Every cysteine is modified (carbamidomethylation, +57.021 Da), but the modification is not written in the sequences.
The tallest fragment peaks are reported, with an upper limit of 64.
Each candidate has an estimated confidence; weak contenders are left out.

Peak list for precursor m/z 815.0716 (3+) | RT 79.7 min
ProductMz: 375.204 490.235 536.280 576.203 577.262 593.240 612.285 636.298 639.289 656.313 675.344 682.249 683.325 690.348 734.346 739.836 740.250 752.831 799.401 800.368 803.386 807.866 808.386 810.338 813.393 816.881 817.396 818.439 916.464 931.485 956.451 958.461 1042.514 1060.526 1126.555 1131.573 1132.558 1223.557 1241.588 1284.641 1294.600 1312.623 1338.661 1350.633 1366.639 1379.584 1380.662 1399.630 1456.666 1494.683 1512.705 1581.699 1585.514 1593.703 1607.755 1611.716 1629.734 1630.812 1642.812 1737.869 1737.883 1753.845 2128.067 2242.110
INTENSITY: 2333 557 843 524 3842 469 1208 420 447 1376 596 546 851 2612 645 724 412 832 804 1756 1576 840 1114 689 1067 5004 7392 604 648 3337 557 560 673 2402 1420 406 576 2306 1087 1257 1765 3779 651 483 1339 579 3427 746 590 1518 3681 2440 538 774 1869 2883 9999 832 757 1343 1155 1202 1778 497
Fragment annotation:
y3 +PMK: 375.20
y4 +D: 490.24
y5 +S: 577.26
y6 +I: 690.35
y8 +LQ: 931.49
y9 +E: 1060.53
y10 +A: 1131.57
y16: 1737.88
y19 +NYL: 2128.07
y20 +N: 2242.11
b6: 593.24
b9 +LHI: 956.45
b11 +GI: 1126.56
b12 +D: 1241.59
b13 +A: 1312.62
b15 +AE: 1512.71
b16²⁺ +L: 813.39
b17 +Q: 1753.85
y9-H2O: 1042.51
b6-NH3: 576.20
b12-H2O: 1223.56
b12-H2O²⁺: 612.29
b13-H2O: 1294.60
b14-NH3: 1366.64
b14-H2O²⁺: 683.33
b15-H2O: 1494.68
b16-H2O: 1607.76
Proposed peptides:
1. GGSNNYLHIGIDAAELQISDPMK (confidence 99%)
Monoisotopic mass: 2442.1849 Da
Intensity explained: 44%
Backbone bonds with an ion: 15 of 22
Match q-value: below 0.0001
Stretches of unproven order: G1-S3, N5-Y6, H8-I9, G10-I11, P21-K23

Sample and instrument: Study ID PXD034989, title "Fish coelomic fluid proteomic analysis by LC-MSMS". Proteolytic enzyme: trypsin. MS instrument: timsTOF Pro.